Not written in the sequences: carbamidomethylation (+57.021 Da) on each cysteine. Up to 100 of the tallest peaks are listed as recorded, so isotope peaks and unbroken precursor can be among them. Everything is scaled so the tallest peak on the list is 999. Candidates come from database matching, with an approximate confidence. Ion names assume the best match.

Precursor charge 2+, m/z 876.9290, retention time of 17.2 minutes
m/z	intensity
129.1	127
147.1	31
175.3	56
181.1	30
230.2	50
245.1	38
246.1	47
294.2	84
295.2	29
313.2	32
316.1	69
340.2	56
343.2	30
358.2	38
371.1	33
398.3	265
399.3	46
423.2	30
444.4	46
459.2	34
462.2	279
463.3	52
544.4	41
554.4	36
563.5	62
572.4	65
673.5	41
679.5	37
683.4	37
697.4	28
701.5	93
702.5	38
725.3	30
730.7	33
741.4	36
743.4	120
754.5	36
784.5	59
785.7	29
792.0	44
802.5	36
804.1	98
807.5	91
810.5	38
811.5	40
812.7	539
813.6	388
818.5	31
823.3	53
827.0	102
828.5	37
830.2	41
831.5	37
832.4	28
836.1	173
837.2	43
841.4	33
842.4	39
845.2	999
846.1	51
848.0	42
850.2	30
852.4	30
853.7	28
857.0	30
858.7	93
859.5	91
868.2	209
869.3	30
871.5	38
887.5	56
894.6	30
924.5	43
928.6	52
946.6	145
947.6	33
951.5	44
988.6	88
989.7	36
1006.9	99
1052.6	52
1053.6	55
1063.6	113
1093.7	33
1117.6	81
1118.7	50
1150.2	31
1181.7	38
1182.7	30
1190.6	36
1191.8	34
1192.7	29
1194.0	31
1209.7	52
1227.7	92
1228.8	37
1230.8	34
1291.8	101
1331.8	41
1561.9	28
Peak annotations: 129.1 y1-18, 147.1 y1, 294.2 y2, 459.2 b5, 462.2 y4, 463.3 y4 isotope, 544.4 a6, 554.4 b6-18, 563.5 y5, 572.4 b6, 673.5 a7, 683.4 b7-18, 701.5 b7, 702.5 b7 isotope, 784.5 b8-18, 785.7 b8-18 isotope, 802.5 b8, 804.1 b16^2 or y16-18^2, 807.5 y7, 812.7 y16^2, 842.4 b9-17, 859.5 b9, 868.2 precursor-18^2, 894.6 y8, 928.6 b10-18, 946.6 b10, 947.6 b10 isotope, 951.5 y9, 1052.6 y10, 1181.7 y11, 1182.7 y11 isotope, 1190.6 b12, 1291.8 b13
Proposed peptide: KAGTTLETGSPM(ox)TPAM(ox)K, very high
Mods: oxidation on M12 and oxidation on M16; Molecular formula: C72H125N19O27S2; Monoisotopic mass: 1751.8434 Da; Share of listed intensity explained: 37%; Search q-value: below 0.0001; From protein: Uncharacterized protein (TGME49_320030, A0A125YRH1); Residues: 522-538; Neutral mass: 1751.843 Da; Residues whose order the peaks leave open: A2-T5, P11-M12, P14-A15

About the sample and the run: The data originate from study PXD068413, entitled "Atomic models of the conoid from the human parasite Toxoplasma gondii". Source organism: Toxoplasma gondii. enzyme=trypsin. The instrument used was Orbitrap Eclipse. Fragments were measured at unit resolution, so match them within 0.5 m/z.